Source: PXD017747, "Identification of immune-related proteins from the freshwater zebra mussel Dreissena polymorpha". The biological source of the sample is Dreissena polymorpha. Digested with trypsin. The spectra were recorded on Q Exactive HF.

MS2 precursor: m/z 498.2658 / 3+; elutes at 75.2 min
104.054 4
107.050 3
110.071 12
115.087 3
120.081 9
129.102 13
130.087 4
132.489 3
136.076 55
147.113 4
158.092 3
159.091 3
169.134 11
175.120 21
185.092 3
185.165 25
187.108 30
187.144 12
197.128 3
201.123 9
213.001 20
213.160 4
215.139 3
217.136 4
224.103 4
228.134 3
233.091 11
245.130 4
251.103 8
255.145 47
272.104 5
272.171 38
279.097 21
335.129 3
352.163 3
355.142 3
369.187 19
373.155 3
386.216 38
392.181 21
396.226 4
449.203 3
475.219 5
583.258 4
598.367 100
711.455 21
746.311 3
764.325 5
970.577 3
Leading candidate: YDLMGTTLVINPR
Probability: 99%
Mods: none
Elemental formula: C66H109N17O20S
Monoisotopic mass: 1491.7755 Da
Measured neutral mass: 1491.776 Da
Matched peaks: 175.12 -> y1, 272.17 -> y2, 386.22 -> y3, 598.37 -> y5, 711.46 -> y6, 970.58 -> y9, 279.10 -> b2, 392.18 -> b3, 158.09 -> y1-NH3, 255.15 -> y2-NH3, 369.19 -> y3-NH3, 764.33 -> b7-H2O, 251.10 -> a2, 185.17 -> int. LV-CO, 187.14 -> int. TL-CO, 197.13 -> int. TL-H2O, 213.16 -> int. LV, 215.14 -> int. TL, 217.14 -> int. LM-CO, 228.13 -> int. IN, 245.13 -> int. LM, 104.05 -> immonium M, 136.08 -> immonium Y